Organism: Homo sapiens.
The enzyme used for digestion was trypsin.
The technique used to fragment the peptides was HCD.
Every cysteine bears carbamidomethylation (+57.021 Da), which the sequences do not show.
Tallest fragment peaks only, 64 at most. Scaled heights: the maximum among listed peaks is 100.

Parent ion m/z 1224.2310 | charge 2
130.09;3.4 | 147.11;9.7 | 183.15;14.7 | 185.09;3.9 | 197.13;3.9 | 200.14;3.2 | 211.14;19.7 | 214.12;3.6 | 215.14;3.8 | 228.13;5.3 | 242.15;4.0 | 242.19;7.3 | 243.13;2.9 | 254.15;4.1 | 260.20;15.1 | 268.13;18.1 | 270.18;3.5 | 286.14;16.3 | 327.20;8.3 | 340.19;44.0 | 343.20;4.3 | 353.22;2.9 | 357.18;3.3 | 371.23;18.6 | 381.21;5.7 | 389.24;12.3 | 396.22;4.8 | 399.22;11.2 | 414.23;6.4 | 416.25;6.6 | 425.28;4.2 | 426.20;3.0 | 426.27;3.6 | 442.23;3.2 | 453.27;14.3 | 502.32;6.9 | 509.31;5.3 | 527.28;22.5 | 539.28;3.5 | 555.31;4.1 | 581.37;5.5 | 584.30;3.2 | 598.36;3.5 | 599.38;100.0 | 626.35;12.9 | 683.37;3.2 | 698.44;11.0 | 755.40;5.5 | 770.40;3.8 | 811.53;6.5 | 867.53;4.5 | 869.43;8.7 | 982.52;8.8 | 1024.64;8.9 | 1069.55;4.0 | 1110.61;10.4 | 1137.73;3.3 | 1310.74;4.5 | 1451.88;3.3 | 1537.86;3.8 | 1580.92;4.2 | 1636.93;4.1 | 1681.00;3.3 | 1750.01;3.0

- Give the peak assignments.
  {"130.09": "y1-NH3", "147.11": "y1", "183.15": "int PL-CO", "185.09": "int PS", "197.13": "int VP", "200.14": "int QV-CO", "211.14": "int PL", "214.12": "int GGV", "215.14": "int TL", "228.13": "int QV", "242.15": "int LQ", "242.19": "b2", "243.13": "int LE", "260.20": "y2", "268.13": "int PST-H2O", "270.18": "int GVL", "286.14": "int PST", "327.20": "int IGGV", "340.19": "int PLE", "343.20": "int TLQ", "357.18": "int QVE", "371.23": "y3-H2O", "389.24": "y3", "399.22": "int PSTL", "414.23": "int KPST", "426.27": "b4", "453.27": "int PLEL", "502.32": "y4", "509.31": "b5-H2O", "527.28": "int PSTLQ", "581.37": "y5-H2O", "599.38": "y5", "626.35": "int PSTLQV", "698.44": "y6", "811.53": "y7", "867.53": "b8", "1024.64": "y10", "1110.61": "b10", "1137.73": "y11", "1310.74": "b12", "1451.88": "y14", "1537.86": "b15", "1580.92": "y15", "1636.93": "b16", "1750.01": "b17"}

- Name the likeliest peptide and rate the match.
  1) IKPSTLQVENISIGGVLVPLELK	99%

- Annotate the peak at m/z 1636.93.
  The signal at m/z 1636.93 corresponds to b16, namely the first 16 residues (IKPSTLQVENISIGGV), charge 1+.

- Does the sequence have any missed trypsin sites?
  The peptide contains none.